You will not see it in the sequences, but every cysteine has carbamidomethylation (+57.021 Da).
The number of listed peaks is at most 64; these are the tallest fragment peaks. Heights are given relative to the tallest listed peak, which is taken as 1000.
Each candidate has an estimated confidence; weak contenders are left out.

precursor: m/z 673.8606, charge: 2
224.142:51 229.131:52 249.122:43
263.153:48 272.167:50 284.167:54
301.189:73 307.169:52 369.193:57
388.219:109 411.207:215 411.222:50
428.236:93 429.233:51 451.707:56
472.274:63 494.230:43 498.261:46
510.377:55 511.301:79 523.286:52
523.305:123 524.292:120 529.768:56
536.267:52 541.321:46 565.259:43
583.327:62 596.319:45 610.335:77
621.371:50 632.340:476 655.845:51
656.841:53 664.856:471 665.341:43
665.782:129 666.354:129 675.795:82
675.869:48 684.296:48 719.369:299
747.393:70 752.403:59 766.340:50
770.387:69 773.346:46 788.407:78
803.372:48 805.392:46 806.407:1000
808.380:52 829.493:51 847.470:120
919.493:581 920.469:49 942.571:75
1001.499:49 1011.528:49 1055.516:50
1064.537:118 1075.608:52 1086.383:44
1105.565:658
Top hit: QIWLSSPFSGPK
How sure: near certain, 99%
PTMs: none; Chemical formula: C64H95N15O17; Calculated monoisotopic mass: 1345.7030 Da; Precursor mass error: +2.7 ppm; Intensity explained: 62%; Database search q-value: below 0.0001; Observed mass: 1345.707 Da; Residues the ladder does not order: Q1-I2, P7-F8, G10-K12
Fragment annotation: 224.142 -> b2-H2O, 301.189 -> y3, 388.219 -> y4, 411.207 -> b3-NH3, 428.236 -> b3, 523.305 -> b4-H2O, 524.292 -> b4-NH3, 541.321 -> b4, 610.335 -> b5-H2O, 632.340 -> y6, 664.856 -> parent-H2O^2, 665.341 -> parent-NH3^2, 719.369 -> y7, 788.407 -> y8-H2O, 806.407 -> y8, 919.493 -> y9, 1105.565 -> y10

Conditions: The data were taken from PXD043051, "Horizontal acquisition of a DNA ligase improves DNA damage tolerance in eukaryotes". This sample is of Adineta vaga origin. Conditions of this sample: material: whole animal soluble protein extract. Proteins were subjected to digestion with trypsin. The measurements were made on timsTOF Pro.